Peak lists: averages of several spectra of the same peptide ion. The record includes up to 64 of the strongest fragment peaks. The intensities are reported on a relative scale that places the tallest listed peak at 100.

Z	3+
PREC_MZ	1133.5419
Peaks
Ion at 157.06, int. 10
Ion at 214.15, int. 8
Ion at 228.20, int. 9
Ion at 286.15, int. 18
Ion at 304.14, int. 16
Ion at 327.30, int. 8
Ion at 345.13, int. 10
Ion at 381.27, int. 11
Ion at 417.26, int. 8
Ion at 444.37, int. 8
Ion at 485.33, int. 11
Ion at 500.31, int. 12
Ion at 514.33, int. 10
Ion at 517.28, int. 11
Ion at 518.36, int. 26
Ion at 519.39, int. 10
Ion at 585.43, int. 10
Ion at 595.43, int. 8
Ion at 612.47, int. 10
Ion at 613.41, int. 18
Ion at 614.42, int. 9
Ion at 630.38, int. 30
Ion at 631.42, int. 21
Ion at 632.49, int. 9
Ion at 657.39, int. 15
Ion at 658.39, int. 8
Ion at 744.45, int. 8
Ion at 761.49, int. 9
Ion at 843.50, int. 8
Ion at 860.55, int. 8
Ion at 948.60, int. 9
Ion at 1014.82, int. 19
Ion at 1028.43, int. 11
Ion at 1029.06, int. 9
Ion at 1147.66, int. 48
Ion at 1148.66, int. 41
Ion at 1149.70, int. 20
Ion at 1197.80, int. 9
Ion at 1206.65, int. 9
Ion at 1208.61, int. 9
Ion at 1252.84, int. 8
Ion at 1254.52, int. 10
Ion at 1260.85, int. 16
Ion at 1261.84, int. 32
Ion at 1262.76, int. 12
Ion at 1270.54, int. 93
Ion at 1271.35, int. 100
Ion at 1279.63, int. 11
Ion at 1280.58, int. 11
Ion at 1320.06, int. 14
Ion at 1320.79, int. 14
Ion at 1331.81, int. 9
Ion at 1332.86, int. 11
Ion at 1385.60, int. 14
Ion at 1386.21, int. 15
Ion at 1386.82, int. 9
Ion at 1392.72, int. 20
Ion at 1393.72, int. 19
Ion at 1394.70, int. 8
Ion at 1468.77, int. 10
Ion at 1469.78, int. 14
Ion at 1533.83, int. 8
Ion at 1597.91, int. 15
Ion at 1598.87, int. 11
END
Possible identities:
  SSEINVMVPSGGADGDWVEHALPQQYIHSFK: near certain, 99%
PTMs: none; Theoretical neutral mass: 3397.6037 Da; Residues whose order the peaks leave open: S1-E3, N5-V6, P9-D14, G15-V18, P23-Y26, S29-K31
Fragment annotation: y3 381.27, y4 518.36, y5 631.42, y9 1147.66, y10 1260.85, y11 1331.81, y12 1468.77, y13 1597.91, y17++ 1028.43, y23++ 1270.54, y24++ 1320.06, y25++ 1385.60, b3 304.14, b4 417.26, b6 630.38, b7 761.49, b8 860.55, y4-H2O 500.31, b2-H2O 157.06, b3-H2O 286.15, b7-NH3 744.45, y5-H2O or b6-NH3 613.41, y4 13C 519.39, y5 13C 632.49, y9 13C 1148.66, y13 13C 1598.87

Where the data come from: Taxonomy: Zea mays. For these spectra the fragmentation method was HCD. Fragment masses are of low resolution, good to about 0.5 m/z.